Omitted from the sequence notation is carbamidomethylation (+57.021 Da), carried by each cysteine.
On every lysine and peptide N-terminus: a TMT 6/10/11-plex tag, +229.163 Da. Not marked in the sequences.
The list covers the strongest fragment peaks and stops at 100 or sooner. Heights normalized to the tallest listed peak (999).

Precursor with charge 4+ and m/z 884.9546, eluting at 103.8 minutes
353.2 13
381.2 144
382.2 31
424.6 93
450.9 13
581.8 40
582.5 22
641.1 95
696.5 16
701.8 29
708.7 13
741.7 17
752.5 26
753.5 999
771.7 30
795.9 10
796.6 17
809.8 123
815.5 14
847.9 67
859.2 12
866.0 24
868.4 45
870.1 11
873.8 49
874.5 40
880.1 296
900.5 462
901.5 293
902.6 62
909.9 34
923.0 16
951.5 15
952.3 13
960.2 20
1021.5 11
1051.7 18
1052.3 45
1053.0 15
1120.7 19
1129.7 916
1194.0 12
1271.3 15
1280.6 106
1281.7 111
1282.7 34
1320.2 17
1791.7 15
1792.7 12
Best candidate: LLDSLEPPGEPGPSTSIPENDTVDGREEK
Certainty: 0.90
Molecular formula: C146[13C]8H248N36[15N]2O56
Precursor mass error: -1.2 ppm
Explained intensity: 57%
Identified fragments: 753.5 y(19)+++ or b(5)-H2O, 900.5 b(6), 880.1 y(23)+++, 901.5 b(6) isotope, 809.8 b(14)++ or y(12)++, 1280.6 b(10), 424.6 y(5)++, 1052.3 y(17)++, 581.8 y(8)++, 909.9 y(14)++, 771.7 b(5), 701.8 y(17)+++, 866.0 y(13)++

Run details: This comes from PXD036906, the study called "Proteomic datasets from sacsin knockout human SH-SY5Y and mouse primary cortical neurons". The sample originates from Mus musculus. Peptides were produced with trypsin as the protease. MS2 fragmentation method: CID. MS2 resolution: low (0.5 m/z tolerance).